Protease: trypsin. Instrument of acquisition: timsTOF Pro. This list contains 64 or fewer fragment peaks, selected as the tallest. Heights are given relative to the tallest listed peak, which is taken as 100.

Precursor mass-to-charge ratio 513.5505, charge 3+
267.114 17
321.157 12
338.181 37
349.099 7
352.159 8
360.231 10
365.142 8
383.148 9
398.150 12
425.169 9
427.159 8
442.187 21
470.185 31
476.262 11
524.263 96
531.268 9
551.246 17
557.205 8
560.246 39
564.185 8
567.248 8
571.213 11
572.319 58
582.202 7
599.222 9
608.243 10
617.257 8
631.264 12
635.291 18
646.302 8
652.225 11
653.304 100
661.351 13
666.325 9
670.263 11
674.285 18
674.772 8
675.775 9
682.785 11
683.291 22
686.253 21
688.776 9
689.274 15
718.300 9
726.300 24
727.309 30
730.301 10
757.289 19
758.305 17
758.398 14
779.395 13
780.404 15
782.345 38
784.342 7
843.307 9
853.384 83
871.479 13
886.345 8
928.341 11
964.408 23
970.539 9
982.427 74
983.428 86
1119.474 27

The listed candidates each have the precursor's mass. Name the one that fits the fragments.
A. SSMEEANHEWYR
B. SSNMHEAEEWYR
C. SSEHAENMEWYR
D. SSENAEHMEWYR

Answer: B
Ion matches (b and y): 7 for A, 14 for B, 7 for C and 7 for D.

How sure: 0.99
Fragment annotation:
653.30	y4
524.26	y3
983.43	y7+i
853.38	y6
982.43	y7
560.25	y8^2
782.35	y5
338.18	y2
1119.47	y8
726.30	y11^2
964.41	y7-18
686.25	b6
757.29	b7
674.29	y10-17^2
635.29	y4-18
551.25	y8-18^2
398.15	int MHE
321.16	y2-17
682.79	y10^2
383.15	int NMH
557.21	b5
886.35	b8
617.26	y9-17^2